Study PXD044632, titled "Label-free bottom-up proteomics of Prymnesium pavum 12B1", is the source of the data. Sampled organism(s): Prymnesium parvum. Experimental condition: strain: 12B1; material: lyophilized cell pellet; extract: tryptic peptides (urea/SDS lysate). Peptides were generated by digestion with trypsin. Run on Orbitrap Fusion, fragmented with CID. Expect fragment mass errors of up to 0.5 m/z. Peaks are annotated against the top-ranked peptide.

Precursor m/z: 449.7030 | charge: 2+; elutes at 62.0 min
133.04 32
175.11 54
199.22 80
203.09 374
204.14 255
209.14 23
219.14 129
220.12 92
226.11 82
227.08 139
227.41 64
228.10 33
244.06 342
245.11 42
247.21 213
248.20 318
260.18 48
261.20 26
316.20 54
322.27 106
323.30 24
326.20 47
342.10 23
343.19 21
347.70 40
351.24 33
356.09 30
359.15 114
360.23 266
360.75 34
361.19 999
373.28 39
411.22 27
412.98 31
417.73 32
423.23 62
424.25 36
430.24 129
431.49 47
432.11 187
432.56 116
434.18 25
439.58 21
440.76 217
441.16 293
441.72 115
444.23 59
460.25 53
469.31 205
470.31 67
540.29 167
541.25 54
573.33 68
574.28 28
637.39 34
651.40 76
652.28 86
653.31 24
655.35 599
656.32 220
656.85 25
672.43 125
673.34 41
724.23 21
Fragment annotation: 175.11 is y1 | 226.11 is b2-H2O | 227.08 is b2-NH3 | 244.06 is b2 | 322.27 is y2 | 342.10 is b3-NH3 | 359.15 is b3 | 430.24 is b4 | 440.76 is parent-H2O 2+ | 469.31 is y3 | 470.31 is y3 13C | 540.29 is y4 | 541.25 is y4 13C | 637.39 is y5-H2O | 655.35 is y5 | 656.32 is y5 13C | 724.23 is b6
Interpretation: DQDAFFR (0.99)
Chemical formula: C40H55N11O13
Mass error: -7.4 ppm
Matched intensity: 34%
Cleavages seen: 5 of 6
Protein: Plant heme peroxidase family profile domain-containing protein (AB1Y20_009049, A0AB34K399)
Location: 304-310
Protein's organism: Prymnesium parvum
Precursor neutral mass: 897.391 Da